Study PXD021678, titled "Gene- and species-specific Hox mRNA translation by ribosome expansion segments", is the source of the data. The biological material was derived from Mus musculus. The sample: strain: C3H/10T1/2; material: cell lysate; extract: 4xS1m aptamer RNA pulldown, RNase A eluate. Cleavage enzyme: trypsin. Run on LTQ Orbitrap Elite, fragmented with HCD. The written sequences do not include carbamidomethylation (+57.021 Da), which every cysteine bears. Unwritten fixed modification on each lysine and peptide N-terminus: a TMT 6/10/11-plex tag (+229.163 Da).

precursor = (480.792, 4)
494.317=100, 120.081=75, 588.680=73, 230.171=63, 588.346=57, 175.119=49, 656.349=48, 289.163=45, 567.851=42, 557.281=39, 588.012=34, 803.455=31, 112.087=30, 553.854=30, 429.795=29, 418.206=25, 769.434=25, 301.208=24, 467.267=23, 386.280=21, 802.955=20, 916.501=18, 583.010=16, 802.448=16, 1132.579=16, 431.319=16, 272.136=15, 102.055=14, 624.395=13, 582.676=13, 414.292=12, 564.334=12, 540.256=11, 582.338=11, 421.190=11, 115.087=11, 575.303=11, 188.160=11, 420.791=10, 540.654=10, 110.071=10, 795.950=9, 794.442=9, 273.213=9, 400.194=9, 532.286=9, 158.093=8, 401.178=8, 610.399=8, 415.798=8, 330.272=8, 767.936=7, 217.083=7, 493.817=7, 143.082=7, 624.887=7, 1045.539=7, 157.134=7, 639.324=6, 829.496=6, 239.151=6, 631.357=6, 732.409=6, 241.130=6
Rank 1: ALKSEFLVRENR
P(correct): 99%
Also possible: none in contention
Chemical formula: C80[13C]8H148N22[15N]2O23; Theoretical neutral mass: 1919.1358 Da; Bond coverage: 10 of 11; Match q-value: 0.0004
Explained peaks: imm. E 102.06; imm. R-NH3 112.09; imm. F 120.08; y1-NH3 158.09; y1 175.12; int(SE) 217.08; intact tag 230.17; y2-NH3 272.14; a1 273.21; y2 289.16; b1 301.21; b3++ 386.28; y3-H2O 400.19; y3-NH3 401.18; b2 414.29; y3 418.21; b4-H2O++ 420.79; b4++ 429.80; y7++ 467.27; b5++ 494.32; y11+++ 540.65; y4-NH3 557.28; b6++ 567.85; y9++ 575.30; b7++ 624.40; y5-NH3 656.35; y6-NH3 769.43; y7-NH3 916.50; y8-NH3 1045.54; y9-NH3 1132.58